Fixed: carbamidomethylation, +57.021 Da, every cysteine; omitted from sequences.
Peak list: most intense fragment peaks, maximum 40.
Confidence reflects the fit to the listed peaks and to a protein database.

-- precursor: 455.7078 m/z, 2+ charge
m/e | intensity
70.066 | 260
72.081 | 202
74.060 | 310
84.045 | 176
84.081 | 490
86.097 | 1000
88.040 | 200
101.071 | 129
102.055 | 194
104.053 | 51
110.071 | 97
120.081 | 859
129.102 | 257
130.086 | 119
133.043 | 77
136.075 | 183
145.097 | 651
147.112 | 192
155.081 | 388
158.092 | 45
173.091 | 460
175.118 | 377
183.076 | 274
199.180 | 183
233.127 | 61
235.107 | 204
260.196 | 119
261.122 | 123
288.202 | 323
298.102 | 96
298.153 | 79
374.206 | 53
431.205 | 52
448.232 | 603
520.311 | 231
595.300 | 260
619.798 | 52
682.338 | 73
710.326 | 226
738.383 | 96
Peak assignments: y1 +R at 175.118, y2 +L at 288.202, y3 +C at 448.232, y4 +F at 595.300, y4++ at 298.153, y5 +D at 710.326, y1-NH3 at 158.092, y3-NH3 at 431.205, b2-H2O at 183.076, b3-H2O at 298.102, a1 at 102.055, a2 at 173.091, immonium E-H2O at 84.045, immonium L/I at 86.097, immonium D at 88.040, immonium F at 120.081, immonium C(cam) at 133.043
Candidate sequences:
* EADFCLR [firm]
Modifications: only the fixed ones
Molecular formula: C38H59N11O13S
Error: -0.4 ppm
Cleavages seen: 5 of 6
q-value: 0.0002
Precursor neutral mass: 909.401 Da
Stretches of unproven order: E1-A2

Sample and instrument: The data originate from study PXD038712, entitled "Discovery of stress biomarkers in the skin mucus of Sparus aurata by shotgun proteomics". Species of origin: Sparus aurata. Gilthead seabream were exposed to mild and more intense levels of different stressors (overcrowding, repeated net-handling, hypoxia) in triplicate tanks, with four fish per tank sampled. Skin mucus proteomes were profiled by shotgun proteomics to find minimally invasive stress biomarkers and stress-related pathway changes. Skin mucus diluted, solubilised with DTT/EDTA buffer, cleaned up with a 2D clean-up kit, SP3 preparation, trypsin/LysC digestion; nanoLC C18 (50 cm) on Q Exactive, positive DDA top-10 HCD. The sample: material: skin mucus; treatment: hypoxia. The peptides come from proteins digested with trypsin. Acquisition instrument: Q Exactive.